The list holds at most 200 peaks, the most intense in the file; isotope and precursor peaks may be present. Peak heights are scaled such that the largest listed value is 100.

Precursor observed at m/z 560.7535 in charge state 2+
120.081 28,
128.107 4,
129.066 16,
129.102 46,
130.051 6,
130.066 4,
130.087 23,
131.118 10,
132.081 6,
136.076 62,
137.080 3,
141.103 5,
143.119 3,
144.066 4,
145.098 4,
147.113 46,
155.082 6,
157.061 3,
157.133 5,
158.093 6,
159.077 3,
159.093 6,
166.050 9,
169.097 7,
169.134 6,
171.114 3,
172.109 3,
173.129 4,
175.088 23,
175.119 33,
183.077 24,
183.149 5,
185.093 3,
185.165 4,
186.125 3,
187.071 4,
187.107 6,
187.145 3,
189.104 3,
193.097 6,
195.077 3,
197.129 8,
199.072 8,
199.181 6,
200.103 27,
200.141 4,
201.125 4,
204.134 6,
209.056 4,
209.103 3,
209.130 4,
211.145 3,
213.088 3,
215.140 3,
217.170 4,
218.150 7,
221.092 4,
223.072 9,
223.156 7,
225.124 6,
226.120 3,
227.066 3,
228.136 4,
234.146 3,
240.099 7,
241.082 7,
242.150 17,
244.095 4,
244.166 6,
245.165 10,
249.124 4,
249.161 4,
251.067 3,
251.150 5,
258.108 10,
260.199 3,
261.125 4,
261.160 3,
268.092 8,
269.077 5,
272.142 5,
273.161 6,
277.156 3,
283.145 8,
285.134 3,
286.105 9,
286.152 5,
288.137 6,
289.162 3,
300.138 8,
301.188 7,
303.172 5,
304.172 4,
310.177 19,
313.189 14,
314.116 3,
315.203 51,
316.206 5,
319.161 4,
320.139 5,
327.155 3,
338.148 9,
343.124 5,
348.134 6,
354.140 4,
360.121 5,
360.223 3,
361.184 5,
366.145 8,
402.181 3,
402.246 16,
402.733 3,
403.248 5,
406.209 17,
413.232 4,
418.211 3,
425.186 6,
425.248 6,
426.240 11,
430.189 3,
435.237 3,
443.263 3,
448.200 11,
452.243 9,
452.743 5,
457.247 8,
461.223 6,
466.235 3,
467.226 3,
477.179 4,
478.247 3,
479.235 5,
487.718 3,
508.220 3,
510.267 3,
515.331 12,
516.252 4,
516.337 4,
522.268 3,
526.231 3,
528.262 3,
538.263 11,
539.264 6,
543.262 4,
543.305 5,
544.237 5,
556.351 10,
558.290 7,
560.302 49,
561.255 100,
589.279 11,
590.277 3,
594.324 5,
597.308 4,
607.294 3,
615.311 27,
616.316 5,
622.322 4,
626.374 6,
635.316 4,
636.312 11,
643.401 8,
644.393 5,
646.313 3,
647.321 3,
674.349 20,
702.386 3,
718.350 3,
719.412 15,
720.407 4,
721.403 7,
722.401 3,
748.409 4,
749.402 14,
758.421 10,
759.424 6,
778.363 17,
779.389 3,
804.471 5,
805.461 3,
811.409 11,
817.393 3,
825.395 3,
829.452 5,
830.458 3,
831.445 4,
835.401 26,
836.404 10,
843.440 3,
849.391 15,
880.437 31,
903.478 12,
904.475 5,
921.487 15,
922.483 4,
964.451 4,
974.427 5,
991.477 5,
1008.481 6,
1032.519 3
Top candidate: (+42.01)-NEGYGTFYK
Confidence: likely, 70%
Next best: other [unlikely, 30%]
Observed mass: 1119.492 Da
Annotation:
147.11 → y1
310.18 → y2
457.25 → y3
558.29 → y4
615.31 → y5
778.36 → y6
835.40 → y7
418.21 → y7++
964.45 → y8
157.06 → b1
286.11 → b2
343.12 → b3
129.10 → y1-H2O
130.09 → y1-NH3
597.31 → y5-H2O
817.39 → y7-H2O
268.09 → b2-H2O
269.08 → b2-NH3
129.07 → a1
258.11 → a2
120.08 → Imm-F
136.08 → Imm-Y
137.08 → Imm-Y 13C
616.32 → y5 13C
836.40 → y7 13C

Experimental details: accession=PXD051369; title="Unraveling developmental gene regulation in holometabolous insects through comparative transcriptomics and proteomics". Organism of origin: Bombyx mori. Sample conditions: material: whole animal; time: pupa, day 3 post-pupation; stage: pupa. Digested with trypsin. The measurements used Orbitrap Exploris 480 as the mass spectrometer and HCD for fragmentation.